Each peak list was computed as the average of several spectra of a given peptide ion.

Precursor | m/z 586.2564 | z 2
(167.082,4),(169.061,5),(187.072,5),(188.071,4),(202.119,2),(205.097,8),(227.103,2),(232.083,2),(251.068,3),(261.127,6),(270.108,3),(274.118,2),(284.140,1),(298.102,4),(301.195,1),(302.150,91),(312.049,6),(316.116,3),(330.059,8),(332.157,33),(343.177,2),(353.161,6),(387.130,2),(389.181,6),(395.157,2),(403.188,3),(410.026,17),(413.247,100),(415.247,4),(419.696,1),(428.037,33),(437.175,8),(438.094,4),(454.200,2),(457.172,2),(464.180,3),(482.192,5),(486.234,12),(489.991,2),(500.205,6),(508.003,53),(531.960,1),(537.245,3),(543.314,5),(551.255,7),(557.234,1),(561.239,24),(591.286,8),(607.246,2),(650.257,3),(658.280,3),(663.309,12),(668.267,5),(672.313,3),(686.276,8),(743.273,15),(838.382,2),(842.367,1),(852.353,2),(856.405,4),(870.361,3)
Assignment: EGEPSWPSPW
Estimated confidence: high, 99%
Also possible: none close
Modified residues: none | Elemental formula: C55H70N12O17 | Intensity explained: 31% | From protein: Cysteine--tRNA ligase (cysS, P21888) | Protein's organism: Escherichia coli | Order not shown by the fragments: E1-G2, P4-S5
Ion assignments:
- 169.061: b2-18
- 187.072: b2
- 205.097: y1
- 284.140: y2-18
- 298.102: b3-18
- 302.150: y2
- 316.116: b3
- 389.181: y3
- 395.157: b4-18
- 482.192: b5-18
- 486.234: y4
- 500.205: b5
- 658.280: a6
- 668.267: b6-18
- 672.313: y5
- 686.276: b6
- 838.382: y7-18
- 842.367: a8
- 852.353: b8-18
- 856.405: y7
- 870.361: b8

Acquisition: Source species: Escherichia coli. Fragment ions were generated by HCD.